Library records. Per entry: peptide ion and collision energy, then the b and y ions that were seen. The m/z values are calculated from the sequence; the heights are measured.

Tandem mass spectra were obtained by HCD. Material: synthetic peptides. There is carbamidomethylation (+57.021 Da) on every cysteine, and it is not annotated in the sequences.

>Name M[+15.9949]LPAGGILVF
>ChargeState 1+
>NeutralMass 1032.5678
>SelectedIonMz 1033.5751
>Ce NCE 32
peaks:
261.127, int 47 <b2>
265.155, int 4 <y2>
358.180, int 27 <b3>
429.217, int 18 <b4>
486.238, int 14 <b5>
543.260, int 80 <b6>
656.344, int 100 <b7>
769.428, int 53 <b8>
773.456, int 63 <y8>
868.496, int 27 <b9>

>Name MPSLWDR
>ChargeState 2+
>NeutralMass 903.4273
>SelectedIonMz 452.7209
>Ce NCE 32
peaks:
175.119, int 41 <y1>
229.101, int 6 <b2>
290.146, int 5 <y2>
295.158, int 1 <y4²⁺>
316.133, int 5 <b3>
387.201, int 68 <y6²⁺>
429.217, int 3 <b4>
476.225, int 32 <y3>
589.309, int 30 <y4>
676.341, int 100 <y5>
773.394, int 91 <y6>

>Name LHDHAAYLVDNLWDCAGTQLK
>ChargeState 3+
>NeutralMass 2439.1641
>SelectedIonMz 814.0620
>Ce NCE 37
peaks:
147.113, int 15 <y1>
251.150, int 23 <b2>
260.197, int 21 <y2>
287.640, int 7 <b5²⁺>
323.159, int 16 <b6²⁺>
366.177, int 17 <b3>
388.255, int 12 <y3>
404.690, int 42 <b7²⁺>
461.233, int 27 <b8²⁺>
489.303, int 15 <y4>
503.236, int 17 <b4>
510.767, int 11 <b9²⁺>
568.280, int 16 <b10²⁺>
574.273, int 34 <b5>
617.362, int 24 <y6>
625.302, int 5 <b11²⁺>
645.310, int 68 <b6>
681.844, int 5 <b12²⁺>
760.364, int 5 <y13²⁺>
777.392, int 38 <y7>
808.374, int 100 <b7>
892.419, int 54 <y8>
921.458, int 60 <b8>
1020.526, int 13 <b9>
1078.499, int 43 <y9>
1135.553, int 20 <b10>
1191.583, int 5 <y10>
1249.596, int 14 <b11>
1362.680, int 4 <b12>